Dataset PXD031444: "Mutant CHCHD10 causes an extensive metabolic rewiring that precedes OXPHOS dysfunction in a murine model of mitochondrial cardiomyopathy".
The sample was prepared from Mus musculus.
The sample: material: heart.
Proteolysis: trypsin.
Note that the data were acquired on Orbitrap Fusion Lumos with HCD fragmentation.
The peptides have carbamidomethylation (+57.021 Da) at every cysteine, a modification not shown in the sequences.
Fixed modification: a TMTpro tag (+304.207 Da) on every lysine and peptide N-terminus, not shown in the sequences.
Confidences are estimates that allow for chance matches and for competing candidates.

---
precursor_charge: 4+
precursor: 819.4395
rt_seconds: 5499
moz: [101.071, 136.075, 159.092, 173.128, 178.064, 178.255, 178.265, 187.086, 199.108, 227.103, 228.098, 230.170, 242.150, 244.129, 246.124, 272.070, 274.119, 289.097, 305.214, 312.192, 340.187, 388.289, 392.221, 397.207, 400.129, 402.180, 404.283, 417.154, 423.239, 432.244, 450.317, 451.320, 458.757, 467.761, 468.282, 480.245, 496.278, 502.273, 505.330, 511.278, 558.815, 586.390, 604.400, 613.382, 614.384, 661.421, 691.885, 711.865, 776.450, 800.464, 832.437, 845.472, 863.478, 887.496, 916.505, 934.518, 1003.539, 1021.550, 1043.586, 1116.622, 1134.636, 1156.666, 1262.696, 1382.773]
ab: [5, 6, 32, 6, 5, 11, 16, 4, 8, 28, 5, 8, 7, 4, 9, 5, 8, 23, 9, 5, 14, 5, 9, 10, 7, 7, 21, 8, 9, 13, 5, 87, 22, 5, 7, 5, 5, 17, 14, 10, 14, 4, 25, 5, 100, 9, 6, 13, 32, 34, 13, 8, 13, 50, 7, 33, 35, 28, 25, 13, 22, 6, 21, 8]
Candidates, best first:
1. VTVGDSASLQCQLAGTPEIGVSWYK - 99%
Formula: C133[13C]14H234N32[15N]4O45S
Monoisotopic mass: 3273.7201 Da
Error: +2.7 ppm
Bond coverage: 17 of 24
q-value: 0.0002
Source protein: Titin (Ttn, A2ASS6)
Location: 8860-8884
Observed mass: 3273.729 Da
Assigned peaks: 101.071 = imm. Q | 136.075 = imm. Y | 159.092 = imm. W | 199.108 = TP internal | 227.103 = PE internal | 242.150 = LQ internal | 244.129 = GVS internal | 246.124 = SW-CO internal | 274.119 = SW internal | 289.097 = QC internal | 305.214 = tag ion | 340.187 = PEI internal | 392.221 = y3-NH3^2+ | 397.207 = PEIG internal | 402.180 = LQC internal | 404.283 = b1 | 417.154 = QCQ internal | 451.320 = y1 | 496.278 = PEIGV internal | 505.330 = b2 | 586.390 = b3-H2O | 604.400 = b3 | 614.384 = y2 | 661.421 = b4 | 691.885 = y9^2+ | 776.450 = b5 | 800.464 = y3 | 845.472 = b6-H2O | 863.478 = b6 | 887.496 = y4 | 916.505 = b7-H2O | 934.518 = b7 | 1003.539 = b8-H2O | 1021.550 = b8 | 1043.586 = y6 | 1116.622 = b9-H2O | 1134.636 = b9 | 1156.666 = y7 | 1262.696 = b10 | 1382.773 = y9